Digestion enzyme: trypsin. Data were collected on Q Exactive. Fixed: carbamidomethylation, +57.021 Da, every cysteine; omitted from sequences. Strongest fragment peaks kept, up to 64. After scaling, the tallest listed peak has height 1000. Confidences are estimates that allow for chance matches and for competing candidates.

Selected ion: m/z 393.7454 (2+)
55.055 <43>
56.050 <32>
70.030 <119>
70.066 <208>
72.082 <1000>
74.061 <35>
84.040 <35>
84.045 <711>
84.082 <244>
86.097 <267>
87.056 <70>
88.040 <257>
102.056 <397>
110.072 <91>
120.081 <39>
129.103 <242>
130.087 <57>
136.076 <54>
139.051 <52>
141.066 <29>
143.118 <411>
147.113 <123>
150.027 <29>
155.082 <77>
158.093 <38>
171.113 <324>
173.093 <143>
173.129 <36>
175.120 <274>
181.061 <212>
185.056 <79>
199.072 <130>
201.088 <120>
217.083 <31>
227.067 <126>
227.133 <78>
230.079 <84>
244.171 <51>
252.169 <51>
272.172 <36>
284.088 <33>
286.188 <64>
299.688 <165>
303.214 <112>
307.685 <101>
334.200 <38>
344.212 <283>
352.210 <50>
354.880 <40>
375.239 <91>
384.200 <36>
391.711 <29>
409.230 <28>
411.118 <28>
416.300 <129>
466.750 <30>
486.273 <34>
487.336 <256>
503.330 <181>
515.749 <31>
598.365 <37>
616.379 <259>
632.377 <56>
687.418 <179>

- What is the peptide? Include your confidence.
  VAEAIKR [very high, 99%]

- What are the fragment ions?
  72.082  immonium V
84.045  immonium E-H2O
84.082  immonium K-NH3
86.097  immonium L/I
102.056  immonium E
143.118  a2
158.093  y1-NH3
171.113  b2
173.093  int. AE-CO
175.120  y1
201.088  int. AE
244.171  y4++
286.188  y2-NH3
299.688  y5-H2O++
303.214  y2
344.212  y6++
416.300  y3
487.336  y4
598.365  y5-H2O
616.379  y5
687.418  y6

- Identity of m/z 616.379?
  mz=616.379; ion=y5; description=the last 5 residues (EAIKR), charge 1+

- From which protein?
  homoisocitrate dehydrogenase (FUG_LOCUS580670, A0A2H3FUC9, Gibberella zeae), residues 145 to 151.

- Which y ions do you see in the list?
  y1, y2, y3, y4, y5 and y6.

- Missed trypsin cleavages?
  n = 1; after K6.